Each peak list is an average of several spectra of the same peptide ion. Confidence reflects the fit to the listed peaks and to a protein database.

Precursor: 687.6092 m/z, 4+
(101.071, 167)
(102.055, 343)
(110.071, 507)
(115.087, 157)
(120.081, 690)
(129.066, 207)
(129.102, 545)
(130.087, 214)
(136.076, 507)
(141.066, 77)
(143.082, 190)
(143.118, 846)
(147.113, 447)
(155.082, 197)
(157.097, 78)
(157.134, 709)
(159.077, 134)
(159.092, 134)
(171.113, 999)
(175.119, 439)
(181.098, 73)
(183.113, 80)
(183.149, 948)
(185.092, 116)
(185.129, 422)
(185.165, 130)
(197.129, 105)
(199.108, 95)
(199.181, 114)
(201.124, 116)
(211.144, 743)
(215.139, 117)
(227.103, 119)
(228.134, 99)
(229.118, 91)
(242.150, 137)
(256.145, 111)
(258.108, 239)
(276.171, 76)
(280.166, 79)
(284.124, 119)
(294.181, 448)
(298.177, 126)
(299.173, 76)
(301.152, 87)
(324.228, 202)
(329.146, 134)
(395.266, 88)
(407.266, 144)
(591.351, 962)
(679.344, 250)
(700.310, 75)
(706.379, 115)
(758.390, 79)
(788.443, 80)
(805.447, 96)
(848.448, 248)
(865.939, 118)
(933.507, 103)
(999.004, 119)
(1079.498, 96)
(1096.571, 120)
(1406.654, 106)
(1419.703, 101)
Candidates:
- VAAGEPLLAQQHIEGHYQVDPSLFK, probability 99%
Chemical formula: C125H191N33O37 | Calculated mass: 2746.4079 Da | Share of listed intensity explained: 82% | Cleavages seen: 13 of 24 | From protein: LexA repressor (lexA, P0A7C2) | Residues: 82-106 | Species: Escherichia coli | Order taken from the database: V1-A2, E5-L8, A9-I13, E14-H16, P21-S22
Assignments:
101.071 immonium Q
102.055 immonium E
110.071 immonium H
115.087 int(AA-CO)
120.081 immonium F
129.066 int(AG)
129.102 y1-H2O
130.087 y1-NH3
136.076 immonium Y
143.082 int(AA)
143.118 a2
147.113 y1
157.097 int(PS-CO)
157.134 int(LA-CO)
171.113 b2
183.113 int(SL-H2O)
183.149 int(PL-CO)
185.092 int(PS)
185.129 int(LA)
199.108 int(EP-CO)
201.124 int(SL)
211.144 int(PL)
227.103 int(EP)
228.134 int(QV)
242.150 b3
258.108 int(AGE)
276.171 y2-H2O
280.166 int(PSL-H2O)
284.124 int(GEP)
294.181 y2
298.177 int(PSL)
299.173 b4
324.228 int(PLL)
329.146 int(AAGE)
395.266 int(PLLA)
407.266 y3
591.351 y5
706.379 y6
805.447 y7
933.507 y8
999.004 y17++
1096.571 y9
1419.703 y12

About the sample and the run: Sample: Escherichia coli. Note that fragmentation was by HCD.